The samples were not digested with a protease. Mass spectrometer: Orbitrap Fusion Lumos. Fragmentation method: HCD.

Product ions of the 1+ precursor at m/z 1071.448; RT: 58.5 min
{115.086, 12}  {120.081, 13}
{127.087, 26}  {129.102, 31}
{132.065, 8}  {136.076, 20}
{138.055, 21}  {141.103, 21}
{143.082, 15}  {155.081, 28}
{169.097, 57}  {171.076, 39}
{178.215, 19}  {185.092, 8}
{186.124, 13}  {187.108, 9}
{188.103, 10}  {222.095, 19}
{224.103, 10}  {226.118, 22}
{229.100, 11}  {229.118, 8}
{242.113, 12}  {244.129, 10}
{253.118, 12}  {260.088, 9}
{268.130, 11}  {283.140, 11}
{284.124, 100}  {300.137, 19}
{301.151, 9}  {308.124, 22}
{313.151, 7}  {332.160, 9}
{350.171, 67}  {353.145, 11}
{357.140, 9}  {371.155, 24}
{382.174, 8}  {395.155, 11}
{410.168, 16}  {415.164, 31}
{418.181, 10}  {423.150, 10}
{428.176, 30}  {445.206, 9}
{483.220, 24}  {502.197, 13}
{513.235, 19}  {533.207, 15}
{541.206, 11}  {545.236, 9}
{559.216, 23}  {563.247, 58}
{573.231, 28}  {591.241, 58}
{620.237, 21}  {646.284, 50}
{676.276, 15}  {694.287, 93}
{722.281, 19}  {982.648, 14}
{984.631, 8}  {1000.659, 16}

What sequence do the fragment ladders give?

The precursor has m/z 1071.448 and charge 1+, which gives a neutral mass of 1070.441 Da.

The y series is read from the C-terminus and starts from water plus a proton (19.018):
y2 253.118: +234.100 = a gap, perhaps A + Y, or F + S, or H + P
y3 350.171: +97.053 = P
y4 513.235: +163.064 = Y
How far from the last y ion to MH+? 558.21 = a stretch of undetermined residues

b series, N-terminal end first, starting from the mass of a proton (1.007):
b2 229.100: +228.093 = a gap, perhaps D + L/I, or E + V, or M + P, or N + N
b3 300.137: +71.037 = A
b4 415.164: +115.027 = D
b5 502.197: +87.033 = S
b6 559.216: +57.019 = G
b7 722.281: +163.065 = Y
Difference between MH+ less water and the last b ion: 331.16 = a stretch of undetermined residues

Together the steps give [gap 228.093]ADSGYP[gap 234.100], with each open stretch written as its mass.

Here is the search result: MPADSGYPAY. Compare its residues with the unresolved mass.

228.093: MP, 228.093 by calculation
234.100: AY, 234.100 by calculation
Total: 1070.438 Da calculated, 1070.441 Da from the precursor.

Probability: 0.99
Assignments: 253.12 y2, 350.17 y3, 513.24 y4, 229.10 b2, 300.14 b3, 415.16 b4, 502.20 b5, 559.22 b6, 722.28 b7, 332.16 y3-18, 541.21 b6-18, 694.29 a7, 136.08 Imm-Y